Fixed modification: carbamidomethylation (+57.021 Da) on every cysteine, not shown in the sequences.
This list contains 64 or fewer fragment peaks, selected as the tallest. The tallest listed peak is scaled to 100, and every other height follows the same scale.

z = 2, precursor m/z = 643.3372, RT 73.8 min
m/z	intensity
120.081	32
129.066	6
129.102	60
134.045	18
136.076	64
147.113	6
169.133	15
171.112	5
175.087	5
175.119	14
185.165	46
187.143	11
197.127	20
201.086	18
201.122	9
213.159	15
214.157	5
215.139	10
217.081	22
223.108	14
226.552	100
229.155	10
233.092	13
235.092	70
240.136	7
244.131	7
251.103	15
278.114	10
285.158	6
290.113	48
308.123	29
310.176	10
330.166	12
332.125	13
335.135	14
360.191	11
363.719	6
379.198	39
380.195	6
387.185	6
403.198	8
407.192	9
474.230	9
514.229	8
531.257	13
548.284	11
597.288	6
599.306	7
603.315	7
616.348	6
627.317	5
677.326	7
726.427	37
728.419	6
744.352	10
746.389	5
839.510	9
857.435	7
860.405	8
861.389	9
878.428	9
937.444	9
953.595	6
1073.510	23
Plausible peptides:
  VLSELFASEKY: leaning
Observed mass: 1284.660 Da
Identified fragments:
120.081	32	imm. F
129.066	6	?
129.102	60	?
134.045	18	?
136.076	64	imm. Y
147.113	6	?
169.133	15	?
171.112	5	?
175.087	5	?
175.119	14	?
185.165	46	a2
187.143	11	?
197.127	20	?
201.086	18	?
201.122	9	?
213.159	15	b2
214.157	5	?
215.139	10	?
217.081	22	?
223.108	14	?
226.552	100	?
229.155	10	?
233.092	13	?
235.092	70	?
240.136	7	?
244.131	7	?
251.103	15	?
278.114	10	?
285.158	6	?
290.113	48	?
308.123	29	?
310.176	10	y2
330.166	12	int LSE
332.125	13	?
335.135	14	?
360.191	11	?
363.719	6	?
379.198	39	?
380.195	6	?
387.185	6	?
403.198	8	?
407.192	9	?
474.230	9	?
514.229	8	?
531.257	13	?
548.284	11	?
597.288	6	y5
599.306	7	?
603.315	7	?
616.348	6	?
627.317	5	?
677.326	7	?
726.427	37	?
728.419	6	?
744.352	10	y6
746.389	5	?
839.510	9	?
857.435	7	y7
860.405	8	?
861.389	9	?
878.428	9	?
937.444	9	?
953.595	6	?
1073.510	23	y9

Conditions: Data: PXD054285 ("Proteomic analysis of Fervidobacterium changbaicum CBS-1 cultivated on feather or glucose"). Sample species: Fervidobacterium changbaicum. Conditions of this sample: strain: CBS-1; genome: CP026721. Proteins were subjected to digestion with trypsin. The instrument in this experiment was Orbitrap Exploris 480.